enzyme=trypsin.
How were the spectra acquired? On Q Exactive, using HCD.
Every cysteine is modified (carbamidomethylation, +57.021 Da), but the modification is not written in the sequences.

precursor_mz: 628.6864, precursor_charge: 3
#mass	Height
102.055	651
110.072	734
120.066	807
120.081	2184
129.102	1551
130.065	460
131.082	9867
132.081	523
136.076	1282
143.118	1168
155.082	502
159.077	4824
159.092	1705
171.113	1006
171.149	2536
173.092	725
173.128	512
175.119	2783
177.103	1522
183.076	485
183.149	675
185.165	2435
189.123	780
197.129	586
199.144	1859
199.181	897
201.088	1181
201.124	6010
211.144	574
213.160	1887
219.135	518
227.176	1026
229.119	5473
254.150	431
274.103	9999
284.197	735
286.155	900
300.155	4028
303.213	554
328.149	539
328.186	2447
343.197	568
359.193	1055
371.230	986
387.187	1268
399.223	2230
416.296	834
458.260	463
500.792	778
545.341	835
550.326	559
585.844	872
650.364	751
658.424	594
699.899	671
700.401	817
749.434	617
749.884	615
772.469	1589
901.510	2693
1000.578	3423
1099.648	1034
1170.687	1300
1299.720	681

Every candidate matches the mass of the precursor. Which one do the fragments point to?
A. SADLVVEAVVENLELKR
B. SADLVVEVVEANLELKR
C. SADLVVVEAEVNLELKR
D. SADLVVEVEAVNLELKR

A fits best. Matches (b and y ions) = 20 for A, 15 for B, 15 for C and 15 for D.

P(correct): 99%
Fragment ions: imm E (102.055); a2 (131.082); int. AV-CO (143.118); b2 (159.077); int. AV (171.113); int. VV-CO (171.149); int. EA-CO (173.092); y1 (175.119); int. EA-H2O (183.076); int. LV-CO (185.165); int. VV (199.144); int. EA (201.088); int. DL-CO (201.124); int. LV (213.160); int. DL (229.119); b3 (274.103); int. ADL (300.155); y2 (303.213); int. DLV (328.186); a4 (359.193); int. ELK (371.230); b4 (387.187); int. ADLV (399.223); y3 (416.296); y8++ (500.792); y4 (545.341); y9++ (550.326); y10++ (585.844); y11++ (650.364); y5 (658.424); y12++ (699.899); y12++ M+1 (700.401); y13++ (749.434); y6 (772.469); y7 (901.510); y8 (1000.578); y9 (1099.648); y10 (1170.687); y11 (1299.720)